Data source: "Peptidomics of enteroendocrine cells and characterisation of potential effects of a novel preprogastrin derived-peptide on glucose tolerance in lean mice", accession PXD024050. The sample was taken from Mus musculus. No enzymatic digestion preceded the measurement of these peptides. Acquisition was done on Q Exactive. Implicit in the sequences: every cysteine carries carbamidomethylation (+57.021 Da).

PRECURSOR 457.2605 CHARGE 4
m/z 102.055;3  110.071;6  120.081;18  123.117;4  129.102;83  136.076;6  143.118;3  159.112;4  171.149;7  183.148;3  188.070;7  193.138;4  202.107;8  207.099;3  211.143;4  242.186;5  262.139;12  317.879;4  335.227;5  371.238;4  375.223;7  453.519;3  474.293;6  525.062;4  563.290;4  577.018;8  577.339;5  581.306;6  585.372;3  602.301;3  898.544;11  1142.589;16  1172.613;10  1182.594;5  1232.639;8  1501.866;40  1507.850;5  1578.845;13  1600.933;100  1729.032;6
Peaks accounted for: 129.102: a2, 262.139: y2, 375.223: y3, 474.293: y4, 563.290: b11-17^2+, 602.301: b6, 1142.589: b11
Peptide candidates:
1) VGKDMANQVKAPLVLKD	90%
Modifications: none
Elemental formula: C80H140N22O24S
Error: -0.1 ppm
Matched intensity: 29%
Bond coverage: 5 of 16
Protein match: Parkinson disease protein 7 homolog (Park7, Q99LX0)
Species: Mus musculus
Residues the ladder does not order: V1-A6, N7-A11, P12-L13, K16-D17